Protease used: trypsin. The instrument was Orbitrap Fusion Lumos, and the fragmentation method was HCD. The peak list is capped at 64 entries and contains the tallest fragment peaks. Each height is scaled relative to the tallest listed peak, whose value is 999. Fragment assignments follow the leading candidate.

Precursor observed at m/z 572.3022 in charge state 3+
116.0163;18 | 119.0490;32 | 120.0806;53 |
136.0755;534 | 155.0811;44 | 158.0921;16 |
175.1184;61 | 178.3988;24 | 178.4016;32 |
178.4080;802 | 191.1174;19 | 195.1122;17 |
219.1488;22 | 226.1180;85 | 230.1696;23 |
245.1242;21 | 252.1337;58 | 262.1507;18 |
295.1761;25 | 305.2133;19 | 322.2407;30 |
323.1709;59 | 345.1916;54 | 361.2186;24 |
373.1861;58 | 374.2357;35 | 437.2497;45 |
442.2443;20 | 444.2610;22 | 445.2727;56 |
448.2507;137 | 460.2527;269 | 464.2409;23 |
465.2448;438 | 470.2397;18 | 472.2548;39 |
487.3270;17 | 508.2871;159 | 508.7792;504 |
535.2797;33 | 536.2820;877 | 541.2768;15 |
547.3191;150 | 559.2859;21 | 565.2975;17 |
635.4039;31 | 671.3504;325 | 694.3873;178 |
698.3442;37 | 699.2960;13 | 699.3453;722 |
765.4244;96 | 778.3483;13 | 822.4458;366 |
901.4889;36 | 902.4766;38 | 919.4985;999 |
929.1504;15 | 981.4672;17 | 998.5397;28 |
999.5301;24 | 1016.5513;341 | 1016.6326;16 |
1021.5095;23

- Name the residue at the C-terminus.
  Arginine, symbol R.

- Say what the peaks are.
  immonium F 120.0806, immonium Y 136.0755, int. PG 155.0811, y1-NH3 158.0921, y1 175.1184, int. PP 195.1122, int. PGA 226.1180, y2-NH3 245.1242, int. PPG 252.1337, y2 262.1507, tag ion 305.2133, int. PPGA 323.1709, y3 361.2186, int. PGAF 373.1861, a1 437.2497, y4 448.2507, y9++ 460.2527, b1 465.2448, int. PPGAF 470.2397, int. PGAFV 472.2548, a2 508.2871, y10++ 508.7792, b2 536.2820, y5 547.3191, int. PGAFVS 559.2859, a3 671.3504, y6 694.3873, b3 699.3453, y7 765.4244, y8 822.4458, y9-H2O 901.4889, y9-NH3 902.4766, y9 919.4985, y10-H2O 998.5397, y10-NH3 999.5301, y10 1016.5513, b7 1021.5095

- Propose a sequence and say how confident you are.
  [TMTpro]-C[Carbamidomethyl]AYPPGAFVSVSR
Probability correct: 99%

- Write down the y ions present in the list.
  y1, y2, y3, y4, y5, y6, y7, y8, y9 and y10.

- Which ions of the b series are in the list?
  b1, b2, b3 and b7.

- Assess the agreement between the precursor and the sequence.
  m/z (calc) = 572.3017; error = +0.8 ppm.